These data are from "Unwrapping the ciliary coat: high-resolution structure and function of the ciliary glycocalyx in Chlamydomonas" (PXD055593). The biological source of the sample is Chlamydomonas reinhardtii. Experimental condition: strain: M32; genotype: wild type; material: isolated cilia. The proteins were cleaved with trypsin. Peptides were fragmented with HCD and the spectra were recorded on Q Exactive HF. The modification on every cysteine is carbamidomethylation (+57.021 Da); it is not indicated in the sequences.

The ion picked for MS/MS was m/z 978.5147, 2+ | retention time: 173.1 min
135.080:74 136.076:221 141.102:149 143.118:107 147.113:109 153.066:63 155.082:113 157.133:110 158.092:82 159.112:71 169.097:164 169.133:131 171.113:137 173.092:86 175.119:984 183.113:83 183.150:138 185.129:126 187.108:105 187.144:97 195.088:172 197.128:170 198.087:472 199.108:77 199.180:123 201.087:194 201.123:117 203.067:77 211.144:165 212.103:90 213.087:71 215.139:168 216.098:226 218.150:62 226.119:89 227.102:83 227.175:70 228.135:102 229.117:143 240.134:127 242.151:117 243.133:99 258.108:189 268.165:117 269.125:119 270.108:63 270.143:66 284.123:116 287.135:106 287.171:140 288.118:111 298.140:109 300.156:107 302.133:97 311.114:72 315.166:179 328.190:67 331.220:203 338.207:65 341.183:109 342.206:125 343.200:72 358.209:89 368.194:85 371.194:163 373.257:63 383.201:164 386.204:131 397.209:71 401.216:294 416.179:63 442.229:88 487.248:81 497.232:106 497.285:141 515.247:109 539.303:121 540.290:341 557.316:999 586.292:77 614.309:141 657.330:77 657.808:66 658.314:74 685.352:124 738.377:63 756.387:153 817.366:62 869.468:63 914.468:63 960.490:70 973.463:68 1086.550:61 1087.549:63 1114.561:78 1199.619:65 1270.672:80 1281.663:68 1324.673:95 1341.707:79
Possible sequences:
* GEKAEAVAEAEAALEGVRR: 0.90
PTMs: none | Elemental formula: C81H138N26O30 | Calculated mass: 1955.0072 Da | Error: +3.9 ppm | Intensity explained: 20% | From protein: Uncharacterized protein (CHLRE_07g336750v5, A0A2K3DKA0) | Residues: 3386-3404 | Measured neutral mass: 1955.015 Da | Order not fixed by the main ion series: G1-K3, A6-V7, E9-V17
Identified fragments:
  158.092 y1-NH3
  175.119 y1
  287.171 a3
  298.140 b3-NH3
  315.166 b3
  331.220 y2
  358.209 a4
  368.194 b4-H2O
  386.204 b4
  487.248 a5
  497.232 b5-H2O
  515.247 b5
  685.352 b7
  738.377 b8-H2O
  756.387 b8